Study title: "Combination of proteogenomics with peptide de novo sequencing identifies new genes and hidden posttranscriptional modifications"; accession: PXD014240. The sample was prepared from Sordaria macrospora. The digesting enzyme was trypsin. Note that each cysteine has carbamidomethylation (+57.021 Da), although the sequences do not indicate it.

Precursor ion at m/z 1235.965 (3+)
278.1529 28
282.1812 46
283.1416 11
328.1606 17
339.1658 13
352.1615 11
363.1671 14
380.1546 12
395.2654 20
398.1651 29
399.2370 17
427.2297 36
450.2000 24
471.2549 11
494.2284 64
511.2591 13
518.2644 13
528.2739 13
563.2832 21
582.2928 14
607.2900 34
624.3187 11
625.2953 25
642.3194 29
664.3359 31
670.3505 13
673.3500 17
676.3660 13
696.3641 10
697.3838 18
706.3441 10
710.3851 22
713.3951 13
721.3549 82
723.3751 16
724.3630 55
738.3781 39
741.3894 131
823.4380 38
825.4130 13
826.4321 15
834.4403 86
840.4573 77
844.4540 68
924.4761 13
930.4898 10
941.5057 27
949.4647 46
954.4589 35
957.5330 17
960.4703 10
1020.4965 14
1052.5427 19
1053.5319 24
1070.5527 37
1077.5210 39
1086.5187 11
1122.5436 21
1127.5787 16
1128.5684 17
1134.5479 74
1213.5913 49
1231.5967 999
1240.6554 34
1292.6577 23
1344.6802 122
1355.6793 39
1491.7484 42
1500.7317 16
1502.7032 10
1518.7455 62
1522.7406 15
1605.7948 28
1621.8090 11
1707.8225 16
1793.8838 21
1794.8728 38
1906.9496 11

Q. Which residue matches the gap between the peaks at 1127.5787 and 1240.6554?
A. Peak-to-peak difference 113.0767; matches leucine or isoleucine (L/I), residue mass 113.0841.

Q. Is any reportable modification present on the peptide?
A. No.

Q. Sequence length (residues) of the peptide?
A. 37 residues in total.

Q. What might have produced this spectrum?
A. AAQGVTNVVTEGIDYPALLSTNFLPGGADLGGISEMK
Assignment confidence: 99%

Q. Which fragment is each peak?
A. y2 at 278.1529, y4 at 494.2284, y6 at 664.3359, y7 at 721.3549, y8 at 834.4403, y9 at 949.4647, y10 at 1020.4965, y11 at 1077.5210, y12 at 1134.5479, y13 at 1231.5967, y14 at 1344.6802, y15 at 1491.7484, y16 at 1605.7948, y18 at 1793.8838, y19 at 1906.9496, b4 at 328.1606, b5 at 427.2297, b6 at 528.2739, b7 at 642.3194, b8 at 741.3894, b9 at 840.4573, b10 at 941.5057, b11 at 1070.5527, b12 at 1127.5787, b13 at 1240.6554, b14 at 1355.6793, b15 at 1518.7455, y13-H2O at 1213.5913, y13-H2O²⁺ at 607.2900, b7-NH3 at 625.2953, b8-H2O at 723.3751, b8-NH3 at 724.3630, b9-NH3 at 823.4380, b10-NH3 at 924.4761, b11-H2O at 1052.5427, b11-NH3 at 1053.5319, b15-H2O at 1500.7317, a5 at 399.2370, a8 at 713.3951, int. PAL at 282.1812, int. PGGA at 283.1416, int. TNF at 363.1671, int. PALL at 395.2654, int. PGGAD at 398.1651, int. STNF at 450.2000, y18 iso1 at 1794.8728

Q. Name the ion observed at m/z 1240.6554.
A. At m/z 1240.6554: b13, corresponding to the first 13 residues (AAQGVTNVVTEGI), charge 1+.

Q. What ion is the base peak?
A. The peak at m/z 1231.5967 comes from y13, that is, the last 13 residues (PGGADLGGISEMK), charge 1+.